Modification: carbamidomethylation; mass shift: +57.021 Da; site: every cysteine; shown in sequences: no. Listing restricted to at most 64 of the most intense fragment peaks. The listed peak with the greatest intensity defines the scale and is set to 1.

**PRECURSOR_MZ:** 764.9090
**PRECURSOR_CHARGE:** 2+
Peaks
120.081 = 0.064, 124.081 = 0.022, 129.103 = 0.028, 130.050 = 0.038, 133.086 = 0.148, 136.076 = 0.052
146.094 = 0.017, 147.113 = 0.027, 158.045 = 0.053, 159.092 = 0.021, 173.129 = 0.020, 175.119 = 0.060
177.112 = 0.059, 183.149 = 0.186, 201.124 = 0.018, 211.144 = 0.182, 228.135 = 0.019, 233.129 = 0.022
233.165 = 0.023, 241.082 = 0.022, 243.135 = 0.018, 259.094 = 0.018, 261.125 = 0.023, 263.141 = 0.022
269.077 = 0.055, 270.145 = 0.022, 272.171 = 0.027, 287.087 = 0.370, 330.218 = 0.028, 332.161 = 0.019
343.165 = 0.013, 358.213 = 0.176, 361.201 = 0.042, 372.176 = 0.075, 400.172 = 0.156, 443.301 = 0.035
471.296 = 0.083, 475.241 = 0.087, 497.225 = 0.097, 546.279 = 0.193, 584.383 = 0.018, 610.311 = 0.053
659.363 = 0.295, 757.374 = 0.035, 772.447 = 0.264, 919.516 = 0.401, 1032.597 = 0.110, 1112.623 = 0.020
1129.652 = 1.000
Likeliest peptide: [+27.9949]-EELPLFILANWR, probability 90%
PTMs: formylation on the N-terminus; Molecular formula: C73H109N17O19; Calculated mass: 1527.8086 Da; Precursor error: -3.3 ppm; Share of listed intensity explained: 86%; Cleavages seen: 11 of 11; Order not fixed by the main ion series: none
Marked peaks: [(175.12, "y1 +R"), (361.20, "y2 +W"), (475.24, "y3 +N"), (546.28, "y4 +A"), (659.36, "y5 +L"), (772.45, "y6 +I"), (919.52, "y7 +F"), (1032.60, "y8 +L"), (1129.65, "y9 +P"), (158.05, "b1 +[+27.9949]-E"), (287.09, "b2 +E"), (400.17, "b3 +L"), (497.23, "b4 +P"), (610.31, "b5 +L"), (757.37, "b6 +F"), (1112.62, "y9-17"), (269.08, "b2-18"), (130.05, "a1"), (259.09, "a2"), (372.18, "a3"), (183.15, "int(LP-28)"), (211.14, "int(LP)"), (243.14, "int(EL)"), (358.21, "int(PLF)"), (471.30, "int(LPLF)"), (584.38, "int(PLFIL)"), (120.08, "Imm-F"), (159.09, "Imm-W")]

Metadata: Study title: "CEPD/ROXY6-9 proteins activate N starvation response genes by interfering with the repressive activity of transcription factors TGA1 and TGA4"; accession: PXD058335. Species: Arabidopsis thaliana. Protein digestion was performed with trypsin. Measurements were performed with Q Exactive HF as the instrument. Fragment peaks have been charge-reduced to 1+ wherever their charge could be determined.